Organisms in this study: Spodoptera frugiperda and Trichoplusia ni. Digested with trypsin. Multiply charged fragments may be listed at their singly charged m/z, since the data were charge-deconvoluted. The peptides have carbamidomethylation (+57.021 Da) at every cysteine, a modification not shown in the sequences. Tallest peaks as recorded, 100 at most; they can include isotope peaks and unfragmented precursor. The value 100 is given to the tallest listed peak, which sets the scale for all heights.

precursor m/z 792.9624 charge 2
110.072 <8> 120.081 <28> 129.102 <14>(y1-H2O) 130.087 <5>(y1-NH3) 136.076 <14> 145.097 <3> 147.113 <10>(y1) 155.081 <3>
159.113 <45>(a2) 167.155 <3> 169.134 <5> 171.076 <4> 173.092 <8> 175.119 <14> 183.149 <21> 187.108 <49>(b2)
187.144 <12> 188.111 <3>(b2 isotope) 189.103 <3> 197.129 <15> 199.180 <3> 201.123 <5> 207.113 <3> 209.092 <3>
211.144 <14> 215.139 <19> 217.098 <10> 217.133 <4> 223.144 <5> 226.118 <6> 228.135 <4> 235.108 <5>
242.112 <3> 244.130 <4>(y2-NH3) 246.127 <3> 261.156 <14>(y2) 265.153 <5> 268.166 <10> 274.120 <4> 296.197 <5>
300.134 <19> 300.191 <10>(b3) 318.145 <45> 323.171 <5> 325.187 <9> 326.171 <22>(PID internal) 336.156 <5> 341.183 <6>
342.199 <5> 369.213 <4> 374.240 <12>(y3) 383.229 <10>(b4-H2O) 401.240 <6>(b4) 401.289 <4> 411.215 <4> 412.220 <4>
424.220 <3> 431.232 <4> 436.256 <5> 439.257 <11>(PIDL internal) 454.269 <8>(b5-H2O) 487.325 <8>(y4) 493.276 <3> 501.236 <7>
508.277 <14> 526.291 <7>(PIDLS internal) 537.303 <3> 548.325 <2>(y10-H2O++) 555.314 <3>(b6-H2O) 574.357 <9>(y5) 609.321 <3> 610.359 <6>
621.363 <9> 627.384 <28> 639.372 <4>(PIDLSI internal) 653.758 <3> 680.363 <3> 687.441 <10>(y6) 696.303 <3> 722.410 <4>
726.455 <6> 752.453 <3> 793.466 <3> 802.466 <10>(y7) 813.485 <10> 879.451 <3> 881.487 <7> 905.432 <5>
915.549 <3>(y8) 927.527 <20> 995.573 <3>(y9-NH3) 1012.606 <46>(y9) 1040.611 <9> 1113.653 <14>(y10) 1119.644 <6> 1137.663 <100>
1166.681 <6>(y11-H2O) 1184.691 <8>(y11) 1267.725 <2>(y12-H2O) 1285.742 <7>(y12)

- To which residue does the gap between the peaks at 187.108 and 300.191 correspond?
  A residue mass of 113.084, that of leucine or isoleucine (L/I), matches the observed gap of 113.083.

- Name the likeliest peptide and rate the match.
  SVLTATPIDLSILNK
Match confidence: very strong

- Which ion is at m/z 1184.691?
  The peak at m/z 1184.691 is assigned to y11, which represents the last 11 residues (ATPIDLSILNK), charge 1+.